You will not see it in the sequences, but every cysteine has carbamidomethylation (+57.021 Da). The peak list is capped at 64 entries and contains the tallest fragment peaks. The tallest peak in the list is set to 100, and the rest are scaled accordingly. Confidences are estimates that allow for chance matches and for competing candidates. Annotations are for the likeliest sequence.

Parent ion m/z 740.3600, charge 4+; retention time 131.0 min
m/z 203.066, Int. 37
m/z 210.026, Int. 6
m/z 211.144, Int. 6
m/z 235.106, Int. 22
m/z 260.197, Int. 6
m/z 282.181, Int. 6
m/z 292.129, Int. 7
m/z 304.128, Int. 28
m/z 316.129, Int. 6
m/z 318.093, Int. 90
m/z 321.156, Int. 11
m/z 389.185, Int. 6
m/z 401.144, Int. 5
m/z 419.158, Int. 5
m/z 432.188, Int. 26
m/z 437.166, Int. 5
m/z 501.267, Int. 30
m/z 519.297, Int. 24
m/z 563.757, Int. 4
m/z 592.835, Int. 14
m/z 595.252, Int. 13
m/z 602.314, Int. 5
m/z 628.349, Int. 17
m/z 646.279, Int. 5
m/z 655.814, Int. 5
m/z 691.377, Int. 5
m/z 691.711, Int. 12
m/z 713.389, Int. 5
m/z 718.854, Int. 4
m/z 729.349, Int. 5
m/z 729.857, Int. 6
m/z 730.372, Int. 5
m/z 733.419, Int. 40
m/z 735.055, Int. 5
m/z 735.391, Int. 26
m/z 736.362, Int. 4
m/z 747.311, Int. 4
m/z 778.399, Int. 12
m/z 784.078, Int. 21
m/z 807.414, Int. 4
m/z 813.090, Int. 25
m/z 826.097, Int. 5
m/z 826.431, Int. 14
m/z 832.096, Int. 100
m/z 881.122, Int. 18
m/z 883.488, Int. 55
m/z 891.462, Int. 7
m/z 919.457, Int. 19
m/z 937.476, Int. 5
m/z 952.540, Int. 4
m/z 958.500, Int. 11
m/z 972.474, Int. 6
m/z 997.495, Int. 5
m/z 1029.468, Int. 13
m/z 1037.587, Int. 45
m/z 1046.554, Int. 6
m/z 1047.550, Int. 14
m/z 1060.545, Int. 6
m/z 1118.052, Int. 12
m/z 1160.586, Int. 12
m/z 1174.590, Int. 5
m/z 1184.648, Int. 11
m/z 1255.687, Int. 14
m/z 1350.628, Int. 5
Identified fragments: 260.197 y2; 713.389 y8; 1037.587 y11; 519.297 y11^2; 1184.648 y12; 592.835 y12^2; 1255.687 y13; 628.349 y13^2; 733.419 y15^2; 958.500 y19^2; 691.377 y20^3; 735.055 y21^3; 784.078 y22^3; 813.090 y23^3; 832.096 y24^3; 881.122 y25^3; 919.457 y26^3; 203.066 b2; 318.093 b3; 747.311 b13^2; 211.144 int(PL); 235.106 int(SF); 282.181 int(PLA); 292.129 int(FGS); 691.711 y20^3 iso1
ID: SDDFGSFMRPHSEPLAFPARPGGAGNIK
Chance of being right: 99%
Modified residues: none
Monoisotopic mass: 2957.4243 Da
Error: -4.5 ppm
Intensity explained: 59%
Source protein: Heat shock protein beta-7 (HSPB7, Q9UBY9)
Protein positions: 49-76
Measured neutral mass: 2957.411 Da

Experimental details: The sample comes from Homo sapiens. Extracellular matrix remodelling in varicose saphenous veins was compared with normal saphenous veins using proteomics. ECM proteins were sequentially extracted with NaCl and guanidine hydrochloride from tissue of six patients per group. Fragmentation: HCD.